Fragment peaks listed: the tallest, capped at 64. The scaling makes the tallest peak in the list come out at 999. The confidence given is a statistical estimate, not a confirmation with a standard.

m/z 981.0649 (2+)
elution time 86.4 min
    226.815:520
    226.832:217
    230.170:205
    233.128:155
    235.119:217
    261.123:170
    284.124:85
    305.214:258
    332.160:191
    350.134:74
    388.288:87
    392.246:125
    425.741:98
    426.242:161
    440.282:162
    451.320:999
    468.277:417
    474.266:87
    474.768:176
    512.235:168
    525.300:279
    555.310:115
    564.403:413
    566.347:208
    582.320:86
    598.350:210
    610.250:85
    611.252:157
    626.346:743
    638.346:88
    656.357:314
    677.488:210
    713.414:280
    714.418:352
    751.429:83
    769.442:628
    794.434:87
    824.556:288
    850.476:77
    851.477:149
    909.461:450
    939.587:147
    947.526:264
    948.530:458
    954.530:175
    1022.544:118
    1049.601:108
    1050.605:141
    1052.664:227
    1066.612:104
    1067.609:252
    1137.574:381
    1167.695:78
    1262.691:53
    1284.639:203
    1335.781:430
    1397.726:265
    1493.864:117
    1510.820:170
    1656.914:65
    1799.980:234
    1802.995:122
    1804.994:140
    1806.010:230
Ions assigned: 284.124 int(PAD) | 305.214 intact tag | 440.282 a(1) | 451.320 y(1) | 468.277 b(1) | 512.235 int(PADID) | 525.300 b(2) | 564.403 y(2) | 598.350 a(3) | 626.346 b(3) | 677.488 y(3) | 794.434 b(5) | 824.556 y(4) | 909.461 b(6) | 939.587 y(5) | 1022.544 b(7) | 1052.664 y(6) | 1137.574 b(8) | 1167.695 y(7) | 1284.639 b(9) | 1335.781 y(9) | 1397.726 b(10) | 1493.864 y(11) | 1510.820 b(11)
Rank 1: [+304.2071]-YGTPADIDFLIK[+304.2071]
Conf.: 0.99
Elemental formula: C80[13C]14H147N15[15N]4O25
Matched intensity: 48%
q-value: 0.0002
Species: Bdellovibrio bacteriovorus
Precursor neutral mass: 1960.115 Da
Order not shown by the fragments: P4-A5

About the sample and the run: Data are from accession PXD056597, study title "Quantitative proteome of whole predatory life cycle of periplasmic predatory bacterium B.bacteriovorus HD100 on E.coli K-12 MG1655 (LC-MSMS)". Sample origin: Bdellovibrio bacteriovorus HD100. Sample conditions: strain: HD100 and K-12 MG1655; material: cell pellet; genotype: wild type; medium: Ca/HEPES buffer. Proteins were subjected to digestion with trypsin. The peptides were measured on Orbitrap Fusion Lumos.